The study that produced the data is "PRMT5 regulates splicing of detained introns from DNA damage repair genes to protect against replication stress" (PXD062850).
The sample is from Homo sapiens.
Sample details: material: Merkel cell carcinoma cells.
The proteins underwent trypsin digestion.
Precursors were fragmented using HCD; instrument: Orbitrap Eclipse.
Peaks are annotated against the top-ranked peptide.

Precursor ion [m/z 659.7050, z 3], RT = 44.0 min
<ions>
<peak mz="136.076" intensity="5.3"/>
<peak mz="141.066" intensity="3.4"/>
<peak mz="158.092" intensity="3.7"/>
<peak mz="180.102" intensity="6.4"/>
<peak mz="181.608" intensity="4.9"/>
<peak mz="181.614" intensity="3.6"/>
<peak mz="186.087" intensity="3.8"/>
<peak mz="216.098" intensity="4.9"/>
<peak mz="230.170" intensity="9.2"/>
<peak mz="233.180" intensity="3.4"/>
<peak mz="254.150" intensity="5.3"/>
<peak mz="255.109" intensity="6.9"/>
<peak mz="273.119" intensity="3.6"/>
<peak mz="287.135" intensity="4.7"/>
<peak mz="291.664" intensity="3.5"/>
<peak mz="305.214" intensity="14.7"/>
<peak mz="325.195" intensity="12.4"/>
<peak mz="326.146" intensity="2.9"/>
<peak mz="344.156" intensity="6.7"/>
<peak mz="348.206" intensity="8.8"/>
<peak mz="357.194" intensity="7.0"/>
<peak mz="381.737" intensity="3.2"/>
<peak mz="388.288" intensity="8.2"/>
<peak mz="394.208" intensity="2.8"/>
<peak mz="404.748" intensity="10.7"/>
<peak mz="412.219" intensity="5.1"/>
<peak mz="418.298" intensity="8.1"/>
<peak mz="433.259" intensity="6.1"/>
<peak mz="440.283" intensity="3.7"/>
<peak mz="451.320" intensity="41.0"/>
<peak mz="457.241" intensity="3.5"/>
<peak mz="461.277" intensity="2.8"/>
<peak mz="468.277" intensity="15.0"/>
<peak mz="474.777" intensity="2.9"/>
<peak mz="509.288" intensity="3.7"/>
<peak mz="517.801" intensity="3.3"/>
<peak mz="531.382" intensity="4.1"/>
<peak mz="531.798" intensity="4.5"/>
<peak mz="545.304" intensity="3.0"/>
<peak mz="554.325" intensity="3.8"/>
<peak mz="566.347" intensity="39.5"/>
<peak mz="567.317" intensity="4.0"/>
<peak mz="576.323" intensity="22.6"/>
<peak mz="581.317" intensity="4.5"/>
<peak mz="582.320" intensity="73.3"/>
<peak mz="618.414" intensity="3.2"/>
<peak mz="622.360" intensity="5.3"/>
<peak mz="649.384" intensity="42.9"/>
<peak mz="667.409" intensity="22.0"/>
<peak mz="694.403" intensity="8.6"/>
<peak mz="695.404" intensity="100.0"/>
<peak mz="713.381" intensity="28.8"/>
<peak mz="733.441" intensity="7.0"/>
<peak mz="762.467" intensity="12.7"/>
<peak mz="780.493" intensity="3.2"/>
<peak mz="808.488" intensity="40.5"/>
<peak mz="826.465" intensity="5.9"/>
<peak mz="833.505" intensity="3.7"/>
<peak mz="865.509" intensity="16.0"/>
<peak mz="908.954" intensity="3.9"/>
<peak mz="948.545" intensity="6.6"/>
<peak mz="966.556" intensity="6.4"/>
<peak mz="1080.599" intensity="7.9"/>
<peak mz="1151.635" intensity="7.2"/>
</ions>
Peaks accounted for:
y1+ +K(tmtpro): 451.320
y2+ +D: 566.347
y3+ +M(ox): 713.381
y3++: 357.194
y4+ +I: 826.465
b1+ +(tmtpro)-Y: 468.277
b2+ +N: 582.320
b3+ +I: 695.404
b4+ +L: 808.488
b5+ +G: 865.509
b6+ +T: 966.556
b7+ +N: 1080.599
b8+ +A: 1151.635
y3-CH4SO+: 649.384
y3-CH4SO++: 325.195
y4-CH4SO+: 762.467
y5-CH4SO+: 833.505
b6-H2O+: 948.545
a1+: 440.283
a2+: 554.325
a3+: 667.409
a4+: 780.493
internal-NA-CO: 158.092
internal-NA: 186.087
internal-TN: 216.098
internal-GTN-H2O: 255.109
internal-GTN: 273.119
internal-TNA: 287.135
internal-GTNA: 344.156
imm Y: 136.076
whole tag: 305.214
Plausible peptides:
  (tmtpro)-YNILGTNAIM(ox)DK(tmtpro) | firm
Elemental formula: C75[13C]14H147N17[15N]4O26S
Theoretical neutral mass: 1976.0898 Da
Matched intensity: 75%
Cleavages seen: 11 of 11
From protein: Heterogeneous nuclear ribonucleoprotein U-like protein 1 (HNRNPUL1, Q9BUJ2)
Location: 450-461
Organism: Homo sapiens
Measured neutral mass: 1976.093 Da
Stretches of unproven order: none